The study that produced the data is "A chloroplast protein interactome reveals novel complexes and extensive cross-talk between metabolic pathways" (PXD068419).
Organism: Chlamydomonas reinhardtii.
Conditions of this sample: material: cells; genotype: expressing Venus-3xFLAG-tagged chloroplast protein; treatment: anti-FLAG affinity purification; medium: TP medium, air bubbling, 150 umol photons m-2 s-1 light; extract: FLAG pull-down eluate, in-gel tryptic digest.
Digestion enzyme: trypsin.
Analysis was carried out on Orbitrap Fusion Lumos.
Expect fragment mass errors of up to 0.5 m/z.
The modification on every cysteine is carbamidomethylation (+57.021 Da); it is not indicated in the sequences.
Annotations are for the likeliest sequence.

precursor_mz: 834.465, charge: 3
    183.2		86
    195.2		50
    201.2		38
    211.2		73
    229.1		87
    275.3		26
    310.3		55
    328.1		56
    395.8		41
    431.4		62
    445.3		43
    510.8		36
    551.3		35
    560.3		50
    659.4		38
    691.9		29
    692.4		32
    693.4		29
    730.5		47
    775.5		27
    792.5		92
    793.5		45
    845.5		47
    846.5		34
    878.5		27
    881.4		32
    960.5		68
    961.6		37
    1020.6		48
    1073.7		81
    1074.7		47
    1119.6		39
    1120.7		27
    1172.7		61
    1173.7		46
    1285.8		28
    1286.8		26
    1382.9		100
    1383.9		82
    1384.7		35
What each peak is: 195.2 -> b2, 275.3 -> y2, 431.4 -> y4, 445.3 -> b8^2, 510.8 -> b9^2, 560.3 -> y5, 659.4 -> y6, 692.4 -> y13^2, 730.5 -> y7, 775.5 -> b7-NH3, 792.5 -> b7, 793.5 -> b7+i, 845.5 -> y8, 960.5 -> y9, 961.6 -> y9+i, 1020.6 -> b9, 1073.7 -> y10, 1074.7 -> y10+i, 1119.6 -> b10, 1120.7 -> b10+i, 1172.7 -> y11, 1173.7 -> y11+i, 1285.8 -> y12, 1286.8 -> y12+i, 1382.9 -> y13, 1383.9 -> y13+i
Putative IDs:
1. GHKIEQVPMVPLVLDDAVEGVKK [99%]
Mods: none; Calculated mass: 2500.3723 Da; Intensity explained: 66%; Bond coverage: 15 of 22; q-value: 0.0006; From protein: Large ribosomal subunit protein uL4 C-terminal domain-containing protein (CHLRE_09g397697v5, A8J0I0); Position in protein: 141-163; Measured neutral mass: 2500.373 Da; Residues the ladder does not order: G1-H2, K3-V7, G20-V21